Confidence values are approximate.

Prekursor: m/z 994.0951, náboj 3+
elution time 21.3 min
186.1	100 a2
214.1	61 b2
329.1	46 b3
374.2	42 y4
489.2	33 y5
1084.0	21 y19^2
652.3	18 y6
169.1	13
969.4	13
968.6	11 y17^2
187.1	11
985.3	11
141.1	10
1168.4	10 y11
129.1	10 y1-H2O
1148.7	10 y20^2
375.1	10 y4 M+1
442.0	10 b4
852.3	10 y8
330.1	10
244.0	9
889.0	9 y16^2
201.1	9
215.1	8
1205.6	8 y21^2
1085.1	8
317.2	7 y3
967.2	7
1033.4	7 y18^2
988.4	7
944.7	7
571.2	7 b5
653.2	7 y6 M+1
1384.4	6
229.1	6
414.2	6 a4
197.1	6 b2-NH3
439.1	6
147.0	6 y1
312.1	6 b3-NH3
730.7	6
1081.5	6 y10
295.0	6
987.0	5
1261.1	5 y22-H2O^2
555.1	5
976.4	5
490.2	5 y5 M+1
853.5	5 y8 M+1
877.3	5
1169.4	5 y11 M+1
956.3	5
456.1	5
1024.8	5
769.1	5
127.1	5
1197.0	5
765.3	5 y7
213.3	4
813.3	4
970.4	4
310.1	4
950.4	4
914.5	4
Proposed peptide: NVDIENETEC[+57.0215]SDDYKSNDSLYN[+0.9840]GGLK
Match confidence: 98%
Modifications: carbamidomethylation on C10 and deamidation on N22; Mass error: +2.4 ppm; Backbone bonds with an ion: 18 of 25; Neutral mass: 2979.263 Da

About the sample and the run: The study covers Drosophila melanogaster and Homo sapiens. Experimental condition: strain: S2. Proteins were digested with trypsin. The mass spectrometer was Orbitrap Fusion. Fragment tolerance: 0.5 m/z.